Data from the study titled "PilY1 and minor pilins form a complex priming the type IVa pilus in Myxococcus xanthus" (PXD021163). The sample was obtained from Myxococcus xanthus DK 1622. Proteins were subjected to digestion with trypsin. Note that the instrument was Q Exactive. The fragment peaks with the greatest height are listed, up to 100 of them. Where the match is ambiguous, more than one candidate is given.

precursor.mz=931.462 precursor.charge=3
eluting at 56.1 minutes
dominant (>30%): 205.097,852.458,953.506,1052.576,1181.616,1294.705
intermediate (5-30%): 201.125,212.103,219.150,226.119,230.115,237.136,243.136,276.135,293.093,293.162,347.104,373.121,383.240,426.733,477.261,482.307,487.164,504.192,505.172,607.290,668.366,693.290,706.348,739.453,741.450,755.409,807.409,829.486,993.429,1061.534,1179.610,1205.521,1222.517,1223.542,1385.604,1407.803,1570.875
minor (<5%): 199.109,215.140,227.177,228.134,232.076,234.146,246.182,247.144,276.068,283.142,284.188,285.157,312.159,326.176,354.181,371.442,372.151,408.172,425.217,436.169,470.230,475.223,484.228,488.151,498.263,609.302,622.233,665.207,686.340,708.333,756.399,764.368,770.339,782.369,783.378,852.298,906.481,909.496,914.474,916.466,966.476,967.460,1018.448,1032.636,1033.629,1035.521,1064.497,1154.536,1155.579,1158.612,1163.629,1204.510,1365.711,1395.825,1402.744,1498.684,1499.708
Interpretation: GFAC(+57.02)GEGSNLTQYLLEVTPSGEVHVK
Probability correct: 99%
Other possibilities: n/a
Formula: C122H190N32O41S
Theoretical neutral mass: 2791.3487 Da
Cleavages seen: 17 of 25
Protein match: Lipoprotein (MXAN_5243, Q1D1S8)
Position in protein: 186-211
Order not shown by the fragments: G1-F2, G5-E6, G7-L10, T11-Q12, G21-E22, V25-K26
Peak annotations: 852.458 = y8, 953.506 = y9, 1181.616 = y11, 205.097 = b2, 1052.576 = y10, 1294.705 = y12, 426.733 = y8^2, 383.240 = y3, 276.135 = b3, 1222.517 = b12, 243.136 = LE internal, 1407.803 = y13, 1385.604 = b13, 755.409 = y7, 1570.875 = y14, 668.366 = y6, 477.261 = y9^2, 993.429 = b10, 237.136 = VH internal, 201.125 = VT internal, 230.115 = TQ internal, 347.104 = C(+57.02)GE internal, 482.307 = y4, 212.103 = TQ-H2O internal, 227.177 = LL internal, 436.169 = b4, 199.109 = TP internal, 1498.684 = b14, 1204.510 = b12-H2O, 215.140 = LT internal, 228.134 = NL internal, 246.182 = y2, 232.076 = AC(+57.02) internal, 326.176 = y6-NH3^2, 408.172 = a4, 622.233 = b6